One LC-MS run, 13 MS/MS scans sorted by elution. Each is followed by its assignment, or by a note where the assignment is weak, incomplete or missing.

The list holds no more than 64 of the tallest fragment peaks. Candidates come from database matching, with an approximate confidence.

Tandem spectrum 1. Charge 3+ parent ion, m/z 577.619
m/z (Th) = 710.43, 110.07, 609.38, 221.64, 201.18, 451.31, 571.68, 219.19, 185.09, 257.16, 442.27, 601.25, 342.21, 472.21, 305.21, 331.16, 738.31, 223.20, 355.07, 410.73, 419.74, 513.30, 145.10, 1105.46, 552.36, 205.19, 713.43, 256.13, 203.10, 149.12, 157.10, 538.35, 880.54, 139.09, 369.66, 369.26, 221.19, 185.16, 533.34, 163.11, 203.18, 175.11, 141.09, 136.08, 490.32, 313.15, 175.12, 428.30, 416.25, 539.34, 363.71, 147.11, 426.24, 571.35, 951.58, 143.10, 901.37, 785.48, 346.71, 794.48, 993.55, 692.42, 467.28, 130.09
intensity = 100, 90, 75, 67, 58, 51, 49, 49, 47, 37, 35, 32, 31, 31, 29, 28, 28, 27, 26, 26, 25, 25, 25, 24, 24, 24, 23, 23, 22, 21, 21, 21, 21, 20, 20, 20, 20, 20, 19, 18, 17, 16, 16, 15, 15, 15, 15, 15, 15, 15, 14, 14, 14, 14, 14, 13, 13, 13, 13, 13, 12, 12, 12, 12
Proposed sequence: (+304.21)-HAIGFYHEHC(+57.02)R
Posterior probability: 0.99
Modified residues: an iTRAQ 8-plex tag on the N-terminus and carbamidomethylation on C10
Theoretical neutral mass: 1729.8414 Da
Cleavages seen: 9 of 10
Neutral mass: 1729.835 Da
Identified fragments:
immonium H	110.07
immonium Y	136.08
y1	175.12
b1^2	221.64
b2^2	257.16
b4^2	342.21
y5^2	369.66
b1	442.27
y3	472.21
b2	513.30
y4	601.25
y5	738.31
y6	901.37
b6	993.55
y8	1105.46

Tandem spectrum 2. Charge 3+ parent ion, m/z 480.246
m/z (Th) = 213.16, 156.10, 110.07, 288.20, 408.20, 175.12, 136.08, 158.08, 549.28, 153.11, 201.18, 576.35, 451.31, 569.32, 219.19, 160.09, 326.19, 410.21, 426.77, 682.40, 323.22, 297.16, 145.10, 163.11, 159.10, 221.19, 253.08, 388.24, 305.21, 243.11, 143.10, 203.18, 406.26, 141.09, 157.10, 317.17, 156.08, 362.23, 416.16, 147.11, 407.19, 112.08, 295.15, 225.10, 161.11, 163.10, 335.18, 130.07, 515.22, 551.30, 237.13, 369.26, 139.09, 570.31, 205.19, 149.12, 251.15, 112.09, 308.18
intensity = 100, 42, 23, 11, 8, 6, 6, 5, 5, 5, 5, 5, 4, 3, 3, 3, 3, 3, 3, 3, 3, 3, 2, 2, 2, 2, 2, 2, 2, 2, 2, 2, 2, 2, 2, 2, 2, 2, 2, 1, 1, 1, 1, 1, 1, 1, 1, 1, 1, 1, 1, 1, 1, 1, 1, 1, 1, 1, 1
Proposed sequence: (+304.21)-TYLHYDVHS
Posterior probability: 0.50
Neutral mass: 1437.716 Da
Identified fragments:
immonium H	110.07
immonium Y	136.08
y2-H2O	225.10
y2	243.11
cleaved tag	305.21
b1	406.26
b6^2	549.28
b2-H2O	551.30
b2	569.32
b3	682.40

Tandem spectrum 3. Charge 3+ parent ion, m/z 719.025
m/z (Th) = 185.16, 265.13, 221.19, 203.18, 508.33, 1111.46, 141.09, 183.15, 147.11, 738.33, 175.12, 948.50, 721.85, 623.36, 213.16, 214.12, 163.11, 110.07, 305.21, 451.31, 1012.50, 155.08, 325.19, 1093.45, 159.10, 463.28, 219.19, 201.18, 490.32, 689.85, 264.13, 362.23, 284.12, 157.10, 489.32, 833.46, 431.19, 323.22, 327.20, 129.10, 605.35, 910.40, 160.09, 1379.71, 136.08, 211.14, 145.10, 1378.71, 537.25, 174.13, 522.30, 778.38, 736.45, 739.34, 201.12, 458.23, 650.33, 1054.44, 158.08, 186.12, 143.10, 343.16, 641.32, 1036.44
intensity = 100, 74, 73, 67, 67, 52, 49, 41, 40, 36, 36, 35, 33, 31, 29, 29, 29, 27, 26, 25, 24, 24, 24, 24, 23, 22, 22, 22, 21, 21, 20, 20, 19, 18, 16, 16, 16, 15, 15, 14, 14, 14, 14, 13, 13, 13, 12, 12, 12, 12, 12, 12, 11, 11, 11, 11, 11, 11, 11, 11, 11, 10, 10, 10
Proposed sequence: IVGGVEASPGEFPHQISM(+15.99)QR
Posterior probability: 0.90
Modified residues: oxidation on M18
Theoretical neutral mass: 2154.0528 Da
Cleavages seen: 8 of 19
Neutral mass: 2154.053 Da
Identified fragments:
immonium H	110.07
y1	175.12
a2	185.16
b2	213.16
b4	327.20
y7^2	458.23
y5	650.33
y12-CH4SO^2	689.85
y12^2	721.85
y6	778.38
y8-CH4SO	948.50
y8	1012.50

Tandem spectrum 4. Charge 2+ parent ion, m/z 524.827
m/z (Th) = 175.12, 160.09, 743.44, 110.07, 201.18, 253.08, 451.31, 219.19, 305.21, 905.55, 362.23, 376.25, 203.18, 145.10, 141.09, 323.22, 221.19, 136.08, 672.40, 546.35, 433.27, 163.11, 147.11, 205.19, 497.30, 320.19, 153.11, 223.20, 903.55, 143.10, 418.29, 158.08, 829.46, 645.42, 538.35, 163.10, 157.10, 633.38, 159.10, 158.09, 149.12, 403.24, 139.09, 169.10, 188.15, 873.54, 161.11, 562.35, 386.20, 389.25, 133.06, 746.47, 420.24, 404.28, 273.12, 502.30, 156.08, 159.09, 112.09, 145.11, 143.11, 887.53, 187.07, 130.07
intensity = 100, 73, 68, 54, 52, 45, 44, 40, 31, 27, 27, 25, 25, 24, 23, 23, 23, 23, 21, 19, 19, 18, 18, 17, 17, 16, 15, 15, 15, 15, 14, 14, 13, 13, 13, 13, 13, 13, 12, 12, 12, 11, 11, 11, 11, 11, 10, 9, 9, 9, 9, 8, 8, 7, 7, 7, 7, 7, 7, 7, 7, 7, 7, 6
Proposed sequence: (+304.21)-AGIVLDR selected as M+1
Posterior probability: 0.95
Modified residues: an iTRAQ 8-plex tag on the N-terminus
Theoretical neutral mass: 1046.6391 Da
Cleavages seen: 5 of 6
Neutral mass: 1047.639 Da (M+1 peak)
Identified fragments:
immonium R-NH3	112.09
y1-NH3	158.09
y1	175.12
y2-NH3	273.12
b1	376.25
y3-NH3	386.20
y3	403.24
b2	433.27
y4	502.30
b3	546.35
b4	645.42
y6	672.40
b6	873.54

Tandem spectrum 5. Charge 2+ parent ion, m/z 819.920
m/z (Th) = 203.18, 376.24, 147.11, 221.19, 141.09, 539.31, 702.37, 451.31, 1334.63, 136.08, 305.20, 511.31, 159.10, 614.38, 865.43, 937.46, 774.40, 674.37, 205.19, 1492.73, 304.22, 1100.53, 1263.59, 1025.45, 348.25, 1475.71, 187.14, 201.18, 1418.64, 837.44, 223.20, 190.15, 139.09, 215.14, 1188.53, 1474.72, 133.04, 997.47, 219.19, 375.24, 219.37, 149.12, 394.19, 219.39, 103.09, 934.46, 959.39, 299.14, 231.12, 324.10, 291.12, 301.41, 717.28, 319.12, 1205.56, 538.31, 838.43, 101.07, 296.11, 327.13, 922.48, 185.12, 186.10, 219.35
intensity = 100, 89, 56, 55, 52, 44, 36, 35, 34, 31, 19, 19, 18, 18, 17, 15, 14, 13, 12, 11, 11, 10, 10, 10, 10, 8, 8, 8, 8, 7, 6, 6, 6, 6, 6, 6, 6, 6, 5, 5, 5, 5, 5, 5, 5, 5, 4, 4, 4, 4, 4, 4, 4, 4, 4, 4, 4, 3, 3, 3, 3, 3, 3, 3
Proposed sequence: (+304.21)-AYYYC(+57.02)YK(+304.21)
Posterior probability: 0.99
Modified residues: an iTRAQ 8-plex tag on the N-terminus, carbamidomethylation on C5 and an iTRAQ 8-plex tag on K7
Theoretical neutral mass: 1637.8373 Da
Cleavages seen: 6 of 6
Neutral mass: 1637.825 Da
Identified fragments:
immonium C(cam)	133.04
immonium Y	136.08
a1	348.25
b1	376.24
y1	451.31
a2	511.31
b2	539.31
y2	614.38
a3	674.37
b3	702.37
y3	774.40
a4	837.44
b4	865.43
y4	937.46
a5	997.47
b5	1025.45
y5	1100.53
b6	1188.53
y6	1263.59

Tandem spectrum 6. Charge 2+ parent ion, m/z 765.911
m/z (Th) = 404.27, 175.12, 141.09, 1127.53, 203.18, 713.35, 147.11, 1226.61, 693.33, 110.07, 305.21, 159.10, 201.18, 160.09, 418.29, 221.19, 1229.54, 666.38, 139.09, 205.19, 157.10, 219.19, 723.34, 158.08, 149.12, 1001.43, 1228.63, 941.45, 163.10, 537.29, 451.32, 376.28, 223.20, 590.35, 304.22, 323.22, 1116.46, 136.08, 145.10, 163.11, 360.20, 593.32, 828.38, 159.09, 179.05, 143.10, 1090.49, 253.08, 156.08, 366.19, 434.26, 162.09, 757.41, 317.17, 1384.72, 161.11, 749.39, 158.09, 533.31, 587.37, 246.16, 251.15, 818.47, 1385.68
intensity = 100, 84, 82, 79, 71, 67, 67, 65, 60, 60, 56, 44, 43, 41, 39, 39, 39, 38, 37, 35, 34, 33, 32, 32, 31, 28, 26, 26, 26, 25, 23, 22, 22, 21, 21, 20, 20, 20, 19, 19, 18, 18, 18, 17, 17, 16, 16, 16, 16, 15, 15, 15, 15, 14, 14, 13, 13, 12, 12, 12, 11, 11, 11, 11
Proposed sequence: (+304.21)-VWIDC(+57.02)GIHAR
Posterior probability: 0.99
Modified residues: an iTRAQ 8-plex tag on the N-terminus and carbamidomethylation on C5
Theoretical neutral mass: 1529.8080 Da
Cleavages seen: 6 of 9
Neutral mass: 1529.807 Da
Identified fragments:
immonium H	110.07
y1-NH3	158.09
immonium W	159.09
y1	175.12
y2	246.16
y3-NH3	366.19
a1	376.28
b1	404.27
b2	590.35
y6	713.35
p-NH3^2	757.41
b4	818.47
y7	828.38
y8	941.45
y9	1127.53

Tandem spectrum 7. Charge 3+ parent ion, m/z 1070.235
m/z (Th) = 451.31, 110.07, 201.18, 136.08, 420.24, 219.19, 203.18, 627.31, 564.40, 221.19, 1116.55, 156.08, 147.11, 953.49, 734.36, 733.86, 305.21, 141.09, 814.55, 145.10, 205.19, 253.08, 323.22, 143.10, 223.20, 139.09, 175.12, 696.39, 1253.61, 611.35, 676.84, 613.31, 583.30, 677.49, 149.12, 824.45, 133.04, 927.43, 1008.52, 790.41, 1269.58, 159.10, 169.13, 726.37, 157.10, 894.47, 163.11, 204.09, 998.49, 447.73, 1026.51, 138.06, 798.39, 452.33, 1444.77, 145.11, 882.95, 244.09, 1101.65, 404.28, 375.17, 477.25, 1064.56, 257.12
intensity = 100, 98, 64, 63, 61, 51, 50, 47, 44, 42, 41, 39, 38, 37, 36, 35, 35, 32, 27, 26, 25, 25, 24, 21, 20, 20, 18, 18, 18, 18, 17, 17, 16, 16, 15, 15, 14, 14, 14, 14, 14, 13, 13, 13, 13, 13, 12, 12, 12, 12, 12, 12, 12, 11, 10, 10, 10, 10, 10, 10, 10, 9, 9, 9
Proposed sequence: (+304.21)-DYLQEYHVNLGQNDITADHIIK(+304.21) selected as M+1
Posterior probability: 0.85
Modified residues: an iTRAQ 8-plex tag on the N-terminus and an iTRAQ 8-plex tag on K22
Theoretical neutral mass: 3206.6822 Da
Cleavages seen: 16 of 21
Neutral mass: 3207.683 Da (M+1 peak)
Identified fragments:
immonium H	110.07
immonium Y	136.08
b1	420.24
y1	451.31
y2	564.40
b2	583.30
b7^2	627.31
b8^2	676.84
y3	677.49
b3	696.39
b9^2	733.86
b9^2+i	734.36
b10^2	790.41
y4	814.55
b4	824.45
b12^2	882.95
b5	953.49
y7	1101.65
b6	1116.55
b7	1253.61

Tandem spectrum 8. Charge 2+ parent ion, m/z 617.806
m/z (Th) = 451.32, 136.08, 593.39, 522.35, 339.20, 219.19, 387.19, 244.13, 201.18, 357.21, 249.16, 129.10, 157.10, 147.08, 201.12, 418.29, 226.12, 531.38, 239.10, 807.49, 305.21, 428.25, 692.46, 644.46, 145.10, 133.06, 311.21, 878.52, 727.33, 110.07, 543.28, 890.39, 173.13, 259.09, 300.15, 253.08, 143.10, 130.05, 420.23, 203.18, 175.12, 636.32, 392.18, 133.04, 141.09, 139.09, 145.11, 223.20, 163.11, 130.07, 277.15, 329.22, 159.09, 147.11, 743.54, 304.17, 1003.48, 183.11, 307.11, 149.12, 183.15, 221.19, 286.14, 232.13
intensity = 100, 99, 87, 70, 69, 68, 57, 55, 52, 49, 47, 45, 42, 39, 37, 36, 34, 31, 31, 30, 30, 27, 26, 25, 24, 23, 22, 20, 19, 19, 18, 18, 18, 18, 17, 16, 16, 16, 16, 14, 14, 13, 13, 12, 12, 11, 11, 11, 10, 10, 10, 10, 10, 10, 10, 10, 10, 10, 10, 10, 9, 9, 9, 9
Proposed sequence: (+304.21)-DFC(+57.02)YLVN
Posterior probability: 0.50
Neutral mass: 1233.597 Da
Identified fragments:
immonium C(cam)	133.04
y1	133.06
immonium Y	136.08
y2	232.13
cleaved tag	305.21
b1	420.23
b3	727.33
b4	890.39
b5	1003.48

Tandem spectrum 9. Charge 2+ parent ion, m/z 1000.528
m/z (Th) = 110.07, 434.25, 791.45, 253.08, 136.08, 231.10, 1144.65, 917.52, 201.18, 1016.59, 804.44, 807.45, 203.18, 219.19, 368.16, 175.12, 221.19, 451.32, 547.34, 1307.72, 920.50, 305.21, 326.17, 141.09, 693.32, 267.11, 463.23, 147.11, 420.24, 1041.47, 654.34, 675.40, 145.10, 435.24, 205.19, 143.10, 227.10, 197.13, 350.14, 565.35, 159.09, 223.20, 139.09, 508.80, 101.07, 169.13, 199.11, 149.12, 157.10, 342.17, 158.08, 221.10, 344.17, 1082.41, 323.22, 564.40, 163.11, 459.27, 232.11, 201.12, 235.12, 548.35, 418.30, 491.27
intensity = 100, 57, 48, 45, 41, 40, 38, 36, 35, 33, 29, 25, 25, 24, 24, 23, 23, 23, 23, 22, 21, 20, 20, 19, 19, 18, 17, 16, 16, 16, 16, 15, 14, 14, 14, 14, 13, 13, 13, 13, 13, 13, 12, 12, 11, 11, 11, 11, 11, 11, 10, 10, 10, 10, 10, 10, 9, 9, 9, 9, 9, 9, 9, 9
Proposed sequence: (+304.21)-ELQELVQYPVEHPD
Posterior probability: 0.90
Modified residues: an iTRAQ 8-plex tag on the N-terminus
Theoretical neutral mass: 1999.0205 Da
Cleavages seen: 10 of 13
Neutral mass: 1999.041 Da
Identified fragments:
immonium Q	101.07
immonium H	110.07
immonium Y	136.08
y2	231.10
PVE internal	326.17
y3-H2O	350.14
y3	368.16
b1	434.25
PVEH internal	463.23
b2	547.34
b3	675.40
y6	693.32
b4	804.44
b5	917.52
b6	1016.59
b7	1144.65
b8	1307.72

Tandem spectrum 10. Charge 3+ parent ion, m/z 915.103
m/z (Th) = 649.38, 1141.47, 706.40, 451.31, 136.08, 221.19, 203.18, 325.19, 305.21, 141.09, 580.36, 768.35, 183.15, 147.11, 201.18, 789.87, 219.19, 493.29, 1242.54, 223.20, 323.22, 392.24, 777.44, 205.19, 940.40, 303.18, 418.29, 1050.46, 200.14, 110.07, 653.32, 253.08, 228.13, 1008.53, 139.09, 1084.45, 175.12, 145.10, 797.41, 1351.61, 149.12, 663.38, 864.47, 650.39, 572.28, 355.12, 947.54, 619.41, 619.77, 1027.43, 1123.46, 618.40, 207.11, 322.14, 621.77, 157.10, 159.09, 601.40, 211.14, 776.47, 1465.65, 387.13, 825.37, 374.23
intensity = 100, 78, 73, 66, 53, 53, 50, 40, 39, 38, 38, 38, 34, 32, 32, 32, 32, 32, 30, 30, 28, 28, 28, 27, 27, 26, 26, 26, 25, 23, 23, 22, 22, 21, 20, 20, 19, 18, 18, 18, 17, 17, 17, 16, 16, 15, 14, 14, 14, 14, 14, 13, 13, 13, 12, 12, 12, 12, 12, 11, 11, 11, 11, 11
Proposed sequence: (+304.21)-LGGMLGNFNYEPSDDQQGPDGAR selected as M+1
Posterior probability: 0.60
Neutral mass: 2742.287 Da (M+1 peak)
Identified fragments:
immonium Y	136.08
y1	175.12
y3	303.18
b1	418.29
y6	572.28
y12^2	621.77
b4	663.38
b5	776.47
b7	947.54
y12	1242.54

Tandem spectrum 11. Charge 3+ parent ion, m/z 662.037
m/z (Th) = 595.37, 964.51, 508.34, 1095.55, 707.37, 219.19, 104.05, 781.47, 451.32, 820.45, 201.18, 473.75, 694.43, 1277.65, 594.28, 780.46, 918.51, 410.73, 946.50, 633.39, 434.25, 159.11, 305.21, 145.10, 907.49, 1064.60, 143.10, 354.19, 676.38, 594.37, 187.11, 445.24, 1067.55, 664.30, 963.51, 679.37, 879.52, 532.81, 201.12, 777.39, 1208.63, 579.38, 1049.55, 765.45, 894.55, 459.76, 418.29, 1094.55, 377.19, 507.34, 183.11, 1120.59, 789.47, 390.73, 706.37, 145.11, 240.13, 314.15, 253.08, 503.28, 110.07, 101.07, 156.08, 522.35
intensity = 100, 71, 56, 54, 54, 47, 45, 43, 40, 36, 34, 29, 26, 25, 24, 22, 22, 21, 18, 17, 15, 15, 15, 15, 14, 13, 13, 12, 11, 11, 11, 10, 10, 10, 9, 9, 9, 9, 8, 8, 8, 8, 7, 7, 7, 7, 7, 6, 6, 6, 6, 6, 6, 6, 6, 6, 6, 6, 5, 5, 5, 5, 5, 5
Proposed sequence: (+304.21)-LEEIEMAVAN(+0.98)GAK(+304.21)
Posterior probability: 0.80
Alternative assignments: (+304.21)-LEEIEMAVANGAK(+304.21) selected as M+1 [0.10]
Neutral mass: 1983.089 Da
Identified fragments, assuming the first:
immonium M	104.05
cleaved tag	305.21
b1	418.29
y1	451.32
y2	522.35
y3	579.38
b3	676.38
b4	789.47
b5	918.51
b6	1049.55
b7	1120.59

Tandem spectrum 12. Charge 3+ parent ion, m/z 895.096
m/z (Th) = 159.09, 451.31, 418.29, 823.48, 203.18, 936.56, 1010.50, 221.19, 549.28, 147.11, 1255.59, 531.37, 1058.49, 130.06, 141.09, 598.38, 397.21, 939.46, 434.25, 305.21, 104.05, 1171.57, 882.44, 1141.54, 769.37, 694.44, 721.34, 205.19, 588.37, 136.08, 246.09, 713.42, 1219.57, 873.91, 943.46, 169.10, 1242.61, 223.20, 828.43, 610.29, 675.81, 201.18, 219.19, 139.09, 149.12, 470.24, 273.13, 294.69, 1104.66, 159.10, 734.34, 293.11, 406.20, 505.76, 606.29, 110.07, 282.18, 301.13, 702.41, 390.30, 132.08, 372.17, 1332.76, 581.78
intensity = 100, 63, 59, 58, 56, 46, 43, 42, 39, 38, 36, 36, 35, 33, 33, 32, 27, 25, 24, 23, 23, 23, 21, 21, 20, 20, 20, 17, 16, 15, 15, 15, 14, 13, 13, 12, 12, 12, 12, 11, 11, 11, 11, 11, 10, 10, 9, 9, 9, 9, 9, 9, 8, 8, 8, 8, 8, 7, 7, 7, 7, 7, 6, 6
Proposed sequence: (+304.21)-EN(+0.98)GYLGAMNWAIDDDDFK(+304.21)
Posterior probability: 0.99
Modified residues: an iTRAQ 8-plex tag on the N-terminus, deamidation on N2 and an iTRAQ 8-plex tag on K18
Theoretical neutral mass: 2682.2733 Da
Cleavages seen: 17 of 17
Neutral mass: 2682.266 Da
Identified fragments:
immonium M	104.05
immonium Y	136.08
immonium W	159.09
MN internal	246.09
NW-CO internal	273.13
NW internal	301.13
NWA internal	372.17
b1	434.25
y1	451.31
b2	549.28
y2	598.38
b3	606.29
y3	713.42
b4	769.37
y4	828.43
b5	882.44
b6	939.46
y5	943.46
b7	1010.50
y6	1058.49
b8	1141.54
y7	1171.57
y8	1242.61
b9	1255.59

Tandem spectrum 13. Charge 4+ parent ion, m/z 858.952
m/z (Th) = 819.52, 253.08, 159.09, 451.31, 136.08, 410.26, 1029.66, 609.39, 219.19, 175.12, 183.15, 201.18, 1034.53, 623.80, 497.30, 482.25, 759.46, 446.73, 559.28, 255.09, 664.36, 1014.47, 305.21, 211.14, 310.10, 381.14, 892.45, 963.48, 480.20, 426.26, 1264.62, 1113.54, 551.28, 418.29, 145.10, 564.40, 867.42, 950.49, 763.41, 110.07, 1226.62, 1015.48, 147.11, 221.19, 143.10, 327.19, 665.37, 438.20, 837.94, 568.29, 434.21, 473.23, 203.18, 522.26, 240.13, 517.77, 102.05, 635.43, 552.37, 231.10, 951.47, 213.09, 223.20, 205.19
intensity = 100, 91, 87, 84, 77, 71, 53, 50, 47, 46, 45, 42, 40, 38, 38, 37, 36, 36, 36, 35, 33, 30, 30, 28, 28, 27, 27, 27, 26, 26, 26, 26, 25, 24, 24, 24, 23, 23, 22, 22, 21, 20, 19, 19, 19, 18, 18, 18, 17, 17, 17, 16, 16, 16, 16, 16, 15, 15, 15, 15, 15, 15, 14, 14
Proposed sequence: (+304.21)-GC(+57.02)LQEAATELGSWINDSTYPLPLGTK(+304.21) selected as M+3
Posterior probability: 0.80
Alternative assignments: (+304.21)-GC(+57.02)LQEAATELGSWIN(+0.98)DSTYPLPLGTK(+304.21) selected as M+2 [0.05]
Neutral mass: 3431.779 Da (M+3 peak)
Identified fragments, assuming the first:
immonium E	102.05
immonium Y	136.08
immonium W	159.09
y5^2	410.26
y1	451.31
b2	522.26
y2	552.37
y3	609.39
b4	763.41
y5	819.52
b5	892.45
b6	963.48
y7	1029.66
b7	1034.53
b9	1264.62

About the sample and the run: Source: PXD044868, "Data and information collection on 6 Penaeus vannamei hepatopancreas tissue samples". organism=Penaeus vannamei. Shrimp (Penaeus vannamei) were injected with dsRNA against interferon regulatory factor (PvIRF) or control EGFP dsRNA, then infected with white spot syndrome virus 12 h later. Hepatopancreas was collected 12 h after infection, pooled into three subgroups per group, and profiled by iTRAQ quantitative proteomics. The sample: material: hepatopancreas; treatment: white spot syndrome virus infection; time: 12 h post infection. The protease used was trypsin. These spectra were measured on Q Exactive HF.